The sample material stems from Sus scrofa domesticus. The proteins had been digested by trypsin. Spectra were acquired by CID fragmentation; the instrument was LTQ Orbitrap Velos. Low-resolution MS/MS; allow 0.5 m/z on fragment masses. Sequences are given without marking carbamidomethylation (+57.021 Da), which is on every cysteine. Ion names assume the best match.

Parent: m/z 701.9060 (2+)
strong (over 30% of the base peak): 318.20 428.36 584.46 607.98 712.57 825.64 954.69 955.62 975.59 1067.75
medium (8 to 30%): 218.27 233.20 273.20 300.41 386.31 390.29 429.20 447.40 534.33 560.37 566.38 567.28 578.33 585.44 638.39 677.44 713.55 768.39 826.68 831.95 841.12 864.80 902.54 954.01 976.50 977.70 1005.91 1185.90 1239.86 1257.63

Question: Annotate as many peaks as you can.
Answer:
218.27,y2 +AK
428.36,y4 +PL
584.46,y5 +R
712.57,y6 +Q
825.64,y7 +I
954.69,y8 +E
1067.75,y9 +L
534.33,y9(2+)
607.98,y10(2+) +F
578.33,b5
975.59,b8 +IQR
1185.90,b10 +PL
566.38,y5-H2O
318.20,b3-H2O
560.37,b5-H2O
429.20,y4 iso1
585.44,y5 iso1
713.55,y6 iso1
826.68,y7 iso1
955.62,y8 iso1
976.50,b8 iso1

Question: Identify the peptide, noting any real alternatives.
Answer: STFLEIQRPLAK
Est. probability: 99%